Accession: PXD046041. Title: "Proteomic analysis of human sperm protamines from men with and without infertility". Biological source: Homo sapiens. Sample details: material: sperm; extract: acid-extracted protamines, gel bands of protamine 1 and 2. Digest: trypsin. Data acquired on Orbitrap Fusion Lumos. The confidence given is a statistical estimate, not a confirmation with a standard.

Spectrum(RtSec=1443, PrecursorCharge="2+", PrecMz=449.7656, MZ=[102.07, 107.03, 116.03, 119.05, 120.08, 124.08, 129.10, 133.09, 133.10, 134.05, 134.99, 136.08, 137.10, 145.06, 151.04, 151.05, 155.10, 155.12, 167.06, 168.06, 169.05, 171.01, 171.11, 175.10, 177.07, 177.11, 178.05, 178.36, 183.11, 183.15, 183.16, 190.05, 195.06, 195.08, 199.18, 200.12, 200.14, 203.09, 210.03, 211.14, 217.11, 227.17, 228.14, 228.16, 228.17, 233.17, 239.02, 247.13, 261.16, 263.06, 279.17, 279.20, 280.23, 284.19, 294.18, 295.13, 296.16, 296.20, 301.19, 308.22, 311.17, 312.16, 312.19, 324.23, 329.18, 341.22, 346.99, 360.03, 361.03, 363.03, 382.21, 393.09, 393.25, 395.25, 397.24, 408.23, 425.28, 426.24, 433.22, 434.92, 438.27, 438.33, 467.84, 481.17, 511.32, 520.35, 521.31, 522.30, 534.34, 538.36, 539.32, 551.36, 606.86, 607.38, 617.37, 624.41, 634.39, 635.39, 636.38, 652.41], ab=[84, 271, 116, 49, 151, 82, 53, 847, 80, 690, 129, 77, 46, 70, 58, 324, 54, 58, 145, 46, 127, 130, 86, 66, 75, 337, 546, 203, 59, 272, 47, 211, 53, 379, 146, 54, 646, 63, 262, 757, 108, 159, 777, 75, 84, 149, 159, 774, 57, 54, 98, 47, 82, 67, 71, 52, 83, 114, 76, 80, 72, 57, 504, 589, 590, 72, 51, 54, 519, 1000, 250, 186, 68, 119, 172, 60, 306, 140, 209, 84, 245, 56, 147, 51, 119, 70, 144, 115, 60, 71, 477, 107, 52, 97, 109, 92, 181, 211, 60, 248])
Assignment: NITPLLLD
Estimated confidence: very high
Calculated monoisotopic mass: 897.5171 Da; Precursor mass error: -0.5 ppm; Explained intensity: 36%; Bond coverage: 6 of 7; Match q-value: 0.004; Precursor neutral mass: 897.517 Da
Fragment ions:
116.03	y1-H2O
134.05	y1
200.14	a2
228.14	b2
247.13	y2
294.18	ITP-H2O internal
301.19	a3
311.17	b3-H2O
312.16	b3-NH3
312.19	ITP internal
324.23	PLL internal
329.18	b3
408.23	b4-H2O
425.28	ITPL internal
426.24	b4
511.32	a5
521.31	b5-H2O
522.30	b5-NH3
539.32	b5
624.41	a6
634.39	b6-H2O
652.41	b6